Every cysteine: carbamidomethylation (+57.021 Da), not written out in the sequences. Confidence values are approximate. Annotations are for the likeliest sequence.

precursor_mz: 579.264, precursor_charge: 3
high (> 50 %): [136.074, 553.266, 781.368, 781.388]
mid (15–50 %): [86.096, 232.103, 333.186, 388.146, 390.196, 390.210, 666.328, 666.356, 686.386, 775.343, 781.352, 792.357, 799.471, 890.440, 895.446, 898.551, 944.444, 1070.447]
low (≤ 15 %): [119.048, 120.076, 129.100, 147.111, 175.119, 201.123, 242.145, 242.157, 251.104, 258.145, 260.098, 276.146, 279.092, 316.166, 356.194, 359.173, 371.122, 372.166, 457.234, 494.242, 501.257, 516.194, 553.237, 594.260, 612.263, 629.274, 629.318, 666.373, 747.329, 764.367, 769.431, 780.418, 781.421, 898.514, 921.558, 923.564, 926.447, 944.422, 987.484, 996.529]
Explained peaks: 86.096 is imm L/I, 136.074 is imm Y, 147.111 is y1, 258.145 is y2-H2O, 356.194 is b3, 388.146 is int NTGD, 390.196 is y4, 457.234 is b4, 553.266 is y5, 612.263 is b6-NH3, 666.356 is y6, 781.368 is y7, 792.357 is b7, 944.444 is y8, 1070.447 is b9
Sequence: IQNTGDYYDLYGGEK
Reliability: very strong
Modifications: none
Share of listed intensity explained: 38%
Backbone bonds with an ion: 8 of 14
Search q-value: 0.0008
Organism: Homo sapiens
Neutral mass: 1734.770 Da

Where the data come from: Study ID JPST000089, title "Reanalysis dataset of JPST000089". Biological source: Homo sapiens. Proteins were digested with trypsin. Acquisition instrument: TripleTOF 5600.